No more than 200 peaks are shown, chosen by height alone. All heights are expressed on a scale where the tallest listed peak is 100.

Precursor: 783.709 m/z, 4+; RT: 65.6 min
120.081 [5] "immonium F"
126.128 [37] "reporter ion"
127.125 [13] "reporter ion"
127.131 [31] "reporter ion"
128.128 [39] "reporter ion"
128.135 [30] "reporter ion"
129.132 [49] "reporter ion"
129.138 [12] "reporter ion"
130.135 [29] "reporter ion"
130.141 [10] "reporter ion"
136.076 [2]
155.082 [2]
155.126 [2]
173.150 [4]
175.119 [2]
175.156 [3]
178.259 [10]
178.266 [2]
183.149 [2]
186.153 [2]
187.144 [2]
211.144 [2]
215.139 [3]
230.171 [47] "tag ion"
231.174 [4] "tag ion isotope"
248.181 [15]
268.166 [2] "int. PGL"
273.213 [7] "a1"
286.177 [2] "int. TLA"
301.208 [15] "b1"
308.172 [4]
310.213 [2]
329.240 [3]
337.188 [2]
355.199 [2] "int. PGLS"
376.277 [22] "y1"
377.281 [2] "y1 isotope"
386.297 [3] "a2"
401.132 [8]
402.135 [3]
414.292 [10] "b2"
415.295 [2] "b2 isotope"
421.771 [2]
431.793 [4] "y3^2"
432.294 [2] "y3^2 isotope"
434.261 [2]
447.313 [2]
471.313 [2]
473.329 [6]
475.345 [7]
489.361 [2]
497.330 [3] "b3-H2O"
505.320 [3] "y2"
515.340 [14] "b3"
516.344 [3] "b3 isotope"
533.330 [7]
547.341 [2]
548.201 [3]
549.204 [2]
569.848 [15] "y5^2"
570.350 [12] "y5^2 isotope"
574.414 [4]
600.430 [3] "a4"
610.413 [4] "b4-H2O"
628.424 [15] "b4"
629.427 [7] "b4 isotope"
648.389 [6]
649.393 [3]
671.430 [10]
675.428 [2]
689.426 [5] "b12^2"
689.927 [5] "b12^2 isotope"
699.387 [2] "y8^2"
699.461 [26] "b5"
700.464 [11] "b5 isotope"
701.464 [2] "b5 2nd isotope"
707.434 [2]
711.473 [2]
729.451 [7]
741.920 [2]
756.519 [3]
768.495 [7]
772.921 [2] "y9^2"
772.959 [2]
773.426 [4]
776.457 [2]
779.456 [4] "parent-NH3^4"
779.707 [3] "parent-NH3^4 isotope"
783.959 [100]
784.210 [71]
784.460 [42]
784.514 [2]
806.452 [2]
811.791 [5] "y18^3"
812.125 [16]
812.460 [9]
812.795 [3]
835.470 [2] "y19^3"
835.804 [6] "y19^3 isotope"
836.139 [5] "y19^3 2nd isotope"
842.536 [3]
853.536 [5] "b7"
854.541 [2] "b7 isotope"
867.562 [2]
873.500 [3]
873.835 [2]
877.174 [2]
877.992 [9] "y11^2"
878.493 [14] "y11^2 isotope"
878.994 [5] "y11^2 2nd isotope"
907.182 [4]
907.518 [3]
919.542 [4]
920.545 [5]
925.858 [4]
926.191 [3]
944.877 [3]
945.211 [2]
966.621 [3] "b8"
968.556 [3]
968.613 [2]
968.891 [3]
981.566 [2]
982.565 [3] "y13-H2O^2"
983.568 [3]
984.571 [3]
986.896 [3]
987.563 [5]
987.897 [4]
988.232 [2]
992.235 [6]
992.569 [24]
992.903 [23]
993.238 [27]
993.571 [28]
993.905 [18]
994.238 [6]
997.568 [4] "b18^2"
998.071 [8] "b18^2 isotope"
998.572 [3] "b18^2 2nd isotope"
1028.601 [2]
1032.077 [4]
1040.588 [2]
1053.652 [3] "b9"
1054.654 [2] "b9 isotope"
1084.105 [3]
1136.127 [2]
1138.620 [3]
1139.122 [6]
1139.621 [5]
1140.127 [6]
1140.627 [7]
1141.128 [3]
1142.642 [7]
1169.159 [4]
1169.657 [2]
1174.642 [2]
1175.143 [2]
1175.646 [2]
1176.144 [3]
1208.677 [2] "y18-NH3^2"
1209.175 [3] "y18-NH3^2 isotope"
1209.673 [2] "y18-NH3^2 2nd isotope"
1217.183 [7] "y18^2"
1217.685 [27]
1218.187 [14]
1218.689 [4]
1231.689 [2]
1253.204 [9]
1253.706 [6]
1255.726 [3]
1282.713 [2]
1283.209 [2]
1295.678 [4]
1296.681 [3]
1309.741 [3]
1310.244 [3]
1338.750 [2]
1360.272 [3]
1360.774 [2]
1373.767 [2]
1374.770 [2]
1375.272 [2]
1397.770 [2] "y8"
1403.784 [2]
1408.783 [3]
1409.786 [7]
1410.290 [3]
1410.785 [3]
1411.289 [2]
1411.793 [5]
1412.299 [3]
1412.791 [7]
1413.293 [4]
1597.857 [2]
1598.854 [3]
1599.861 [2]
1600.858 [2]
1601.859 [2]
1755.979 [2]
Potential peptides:
- (+229.16)-ALTLAPGLSPARPLFGSDFEK(+229.16)EK(+229.16), 99%
Modifications: a TMT 6/10/11-plex tag on the N-terminus, a TMT 6/10/11-plex tag on K21 and a TMT 6/10/11-plex tag on K23
Formula: C136[13C]12H238N31[15N]3O39
Monoisotopic mass: 3130.7999 Da
Bonds covered: 15 of 22
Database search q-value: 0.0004
Precursor neutral mass: 3130.807 Da
Residues the ladder does not order: P6-G7, P10-R12, P13-L14, G16-D18, F19-E20
Probable second peptide in the scan: (+229.16)-FGVPVIADGGIQTVGHVVK(+229.16) (3+, m/z 784.47): 434.261 = b2, 475.345 = y2, 533.330 = b3, 574.414 = y3, 711.473 = y4, 729.451 = b5, 768.495 = y5, 842.536 = b6, 867.562 = y6, 968.613 = y7, 1028.601 = b8, 1142.642 = b10, 1255.726 = b11

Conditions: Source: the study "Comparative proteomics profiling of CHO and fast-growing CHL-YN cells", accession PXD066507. Organism of origin: Cricetulus griseus. Digest: trypsin. The instrument was Orbitrap Fusion Lumos, and the fragmentation method was HCD.